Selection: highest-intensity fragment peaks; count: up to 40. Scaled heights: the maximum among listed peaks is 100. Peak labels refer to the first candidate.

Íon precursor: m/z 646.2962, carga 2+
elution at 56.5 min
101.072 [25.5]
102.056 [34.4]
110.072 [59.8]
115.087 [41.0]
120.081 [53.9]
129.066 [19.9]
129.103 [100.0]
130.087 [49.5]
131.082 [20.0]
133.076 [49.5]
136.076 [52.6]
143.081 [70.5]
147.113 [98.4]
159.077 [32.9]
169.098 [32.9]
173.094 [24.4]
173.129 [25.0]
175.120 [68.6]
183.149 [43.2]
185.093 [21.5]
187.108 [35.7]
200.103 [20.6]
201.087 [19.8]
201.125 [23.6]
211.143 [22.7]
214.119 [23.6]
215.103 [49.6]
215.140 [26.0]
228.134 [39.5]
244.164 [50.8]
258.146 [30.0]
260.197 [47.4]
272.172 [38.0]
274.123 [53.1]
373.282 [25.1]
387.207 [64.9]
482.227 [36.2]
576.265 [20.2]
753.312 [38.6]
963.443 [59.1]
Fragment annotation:
y1: 147.113
y6: 753.312
y8: 963.443
y8(2+): 482.227
b2: 215.103
y1-H2O: 129.103
y1-NH3: 130.087
y2-H2O: 258.146
a2: 187.108
immonium E: 102.056
Sequence: VDNPIESC(cam)TQ(deam)K
Reliability: 0.70
Lower-ranked matches: none in contention
Precursor neutral mass: 1290.578 Da

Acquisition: Species listed for the study: Caenorhabditis elegans and Homo sapiens. The protein sample was treated with trypsin for digestion. Fragment spectra were generated by HCD and measured on Q Exactive HF.